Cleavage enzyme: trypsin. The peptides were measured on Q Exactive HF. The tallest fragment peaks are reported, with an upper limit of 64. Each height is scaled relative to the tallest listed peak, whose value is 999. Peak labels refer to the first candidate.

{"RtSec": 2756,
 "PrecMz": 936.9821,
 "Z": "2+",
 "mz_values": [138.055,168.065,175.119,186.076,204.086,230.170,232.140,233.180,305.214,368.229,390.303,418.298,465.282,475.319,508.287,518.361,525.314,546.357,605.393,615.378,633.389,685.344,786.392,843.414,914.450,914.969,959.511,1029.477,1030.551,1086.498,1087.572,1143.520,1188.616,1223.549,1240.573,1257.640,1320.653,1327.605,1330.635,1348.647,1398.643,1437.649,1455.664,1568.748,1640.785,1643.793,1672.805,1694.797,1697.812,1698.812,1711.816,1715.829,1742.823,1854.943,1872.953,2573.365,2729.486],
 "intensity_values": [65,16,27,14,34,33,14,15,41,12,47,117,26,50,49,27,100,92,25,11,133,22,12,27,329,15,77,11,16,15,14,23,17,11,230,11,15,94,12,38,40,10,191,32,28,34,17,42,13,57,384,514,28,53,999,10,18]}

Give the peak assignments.
175.119: y1, 232.140: y2, 525.314: y5, 685.344: y6, 786.392: y7, 843.414: y8, 914.450: y9, 1029.477: y10, 1086.498: y11, 1143.520: y12, 1240.573: y13, 1327.605: y14, 1398.643: y15, 1455.664: y16, 418.298: b1, 475.319: b2, 546.357: b3, 633.389: b4, 959.511: b8, 1030.551: b9, 1087.572: b10, 1188.616: b11, 1348.647: b12, 508.287: y5-NH3, 1223.549: y13-NH3, 1437.649: y16-H2O, 615.378: b4-H2O, 1330.635: b12-H2O, 390.303: a1, 518.361: a3, 605.393: a4, 1320.653: a12, 1872.953: prec, 305.214: cleaved tag

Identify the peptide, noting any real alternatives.
(+304.21)-LGASPGGDAGTC(+57.02)PPVGR
Certainty: confident

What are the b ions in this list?
b1, b2, b3, b4, b8, b9, b10, b11 and b12.

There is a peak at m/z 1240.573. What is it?
For m/z 1240.573, the assignment is y13: the last 13 residues (PGGDAGTCPPVGR), charge 1+.

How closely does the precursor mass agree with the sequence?
The calculated value is m/z 936.9815, and the resulting error is +0.6 ppm.